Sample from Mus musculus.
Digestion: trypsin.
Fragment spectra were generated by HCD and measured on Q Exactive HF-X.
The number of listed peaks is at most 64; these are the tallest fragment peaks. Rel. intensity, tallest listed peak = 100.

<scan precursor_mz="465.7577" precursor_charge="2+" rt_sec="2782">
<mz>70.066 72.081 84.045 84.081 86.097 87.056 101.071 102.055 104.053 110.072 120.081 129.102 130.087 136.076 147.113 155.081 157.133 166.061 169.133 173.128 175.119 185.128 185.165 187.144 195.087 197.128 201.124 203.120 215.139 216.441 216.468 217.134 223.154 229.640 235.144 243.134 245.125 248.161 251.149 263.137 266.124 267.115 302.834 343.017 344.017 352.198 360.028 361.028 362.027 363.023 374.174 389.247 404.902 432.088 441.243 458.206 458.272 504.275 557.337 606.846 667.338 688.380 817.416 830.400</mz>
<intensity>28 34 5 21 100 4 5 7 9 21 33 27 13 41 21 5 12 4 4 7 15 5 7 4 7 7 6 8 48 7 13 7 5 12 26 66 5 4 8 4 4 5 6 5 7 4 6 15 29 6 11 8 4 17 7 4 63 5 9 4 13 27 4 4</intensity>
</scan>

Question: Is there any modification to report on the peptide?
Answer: Modifications to report: none.

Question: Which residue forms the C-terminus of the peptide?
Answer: The residue is arginine (R).

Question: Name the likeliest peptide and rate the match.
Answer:
1. LEMVPVSR 98%

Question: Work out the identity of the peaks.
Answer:
m/z 70.066: P immonium
m/z 72.081: V immonium
m/z 84.045: E-H2O immonium
m/z 86.097: L/I immonium
m/z 102.055: E immonium
m/z 104.053: M immonium
m/z 169.133: int. VP-CO
m/z 175.119: y1
m/z 197.128: int. VP
m/z 215.139: a2
m/z 229.640: y4 2+
m/z 243.134: b2
m/z 245.125: y2-NH3
m/z 374.174: b3
m/z 441.243: y4-NH3
m/z 458.272: y4
m/z 557.337: y5
m/z 688.380: y6
m/z 817.416: y7

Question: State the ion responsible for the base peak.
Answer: m/z 86.097: L/I immonium, the immonium ion of leucine or isoleucine.

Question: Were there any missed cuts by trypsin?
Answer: No missed cleavages.

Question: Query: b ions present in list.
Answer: b2 and b3.

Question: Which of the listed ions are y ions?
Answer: y1, y4, y5, y6 and y7.